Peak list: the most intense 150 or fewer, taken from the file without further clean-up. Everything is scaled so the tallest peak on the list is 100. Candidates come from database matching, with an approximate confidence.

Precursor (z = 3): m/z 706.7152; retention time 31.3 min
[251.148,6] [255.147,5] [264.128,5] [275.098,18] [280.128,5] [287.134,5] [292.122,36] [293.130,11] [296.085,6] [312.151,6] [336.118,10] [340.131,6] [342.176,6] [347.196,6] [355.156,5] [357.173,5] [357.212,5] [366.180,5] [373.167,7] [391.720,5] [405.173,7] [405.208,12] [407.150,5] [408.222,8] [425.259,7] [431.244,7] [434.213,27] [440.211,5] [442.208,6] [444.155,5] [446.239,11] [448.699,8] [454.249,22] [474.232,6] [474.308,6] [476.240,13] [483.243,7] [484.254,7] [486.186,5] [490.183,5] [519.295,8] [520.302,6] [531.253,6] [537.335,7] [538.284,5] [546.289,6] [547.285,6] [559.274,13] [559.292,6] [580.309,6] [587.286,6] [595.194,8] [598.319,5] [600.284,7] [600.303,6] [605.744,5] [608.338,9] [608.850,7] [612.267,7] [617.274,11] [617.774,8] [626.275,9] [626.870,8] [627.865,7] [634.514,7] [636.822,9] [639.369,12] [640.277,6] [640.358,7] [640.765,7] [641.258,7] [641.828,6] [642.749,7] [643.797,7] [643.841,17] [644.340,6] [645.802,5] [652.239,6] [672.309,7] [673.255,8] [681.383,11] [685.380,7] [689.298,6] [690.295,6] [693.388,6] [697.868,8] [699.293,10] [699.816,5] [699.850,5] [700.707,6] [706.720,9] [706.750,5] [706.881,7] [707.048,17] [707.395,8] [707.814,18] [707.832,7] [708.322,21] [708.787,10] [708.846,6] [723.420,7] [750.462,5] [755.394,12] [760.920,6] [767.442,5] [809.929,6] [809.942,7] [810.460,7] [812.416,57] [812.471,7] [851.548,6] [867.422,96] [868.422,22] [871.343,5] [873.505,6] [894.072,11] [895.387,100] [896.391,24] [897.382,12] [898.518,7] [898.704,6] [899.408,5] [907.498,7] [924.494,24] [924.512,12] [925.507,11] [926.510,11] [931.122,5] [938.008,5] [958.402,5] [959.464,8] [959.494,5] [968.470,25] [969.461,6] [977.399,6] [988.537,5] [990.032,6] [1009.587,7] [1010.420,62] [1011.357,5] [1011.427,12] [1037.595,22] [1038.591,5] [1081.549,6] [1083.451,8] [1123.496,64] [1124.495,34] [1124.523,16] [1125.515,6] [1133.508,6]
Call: AATEKPIVNIITPSHIEER
ID confidence: 99%
Elemental formula: C93H156N26O30 | Calculated mass: 2117.1481 Da | Precursor mass error: -11.5 ppm | Explained intensity: 24% | Measured neutral mass: 2117.124 Da | Residues whose order the peaks leave open: K5-P6, I7-V8, P13-S14, I16-R19
Peak annotations:
ion	m/z
y7	867.422
y7^2	434.213
y8	968.470
y7 iso1	868.422
b9-NH3^2	454.249
b10	1037.595
p^3 iso1	707.048
y8-NH3^2	476.240
b9	924.512
p^3	706.720
b10^2	519.295
int. PIVNI	537.335
b4	373.167
b5-H2O	483.243
b9-NH3	907.498
b8	810.460
y15^2	873.505
y13^2	760.920
p-H2O^3	700.707
b7-H2O	693.388
y5^2	342.176
y4	546.289
y9	1081.549
b7-H2O^2	347.196
b6-H2O	580.309
b10 iso1	1038.591
b4-H2O	355.156
y16^2	938.008
y2-NH3	287.134
b6	598.319
y17^2	988.537

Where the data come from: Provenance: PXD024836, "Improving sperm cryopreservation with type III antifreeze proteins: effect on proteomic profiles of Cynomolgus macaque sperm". The sample: organism: Macaca fascicularis; material: sperm. Proteolytic enzyme: trypsin. Tandem mass spectra were obtained on timsTOF Pro.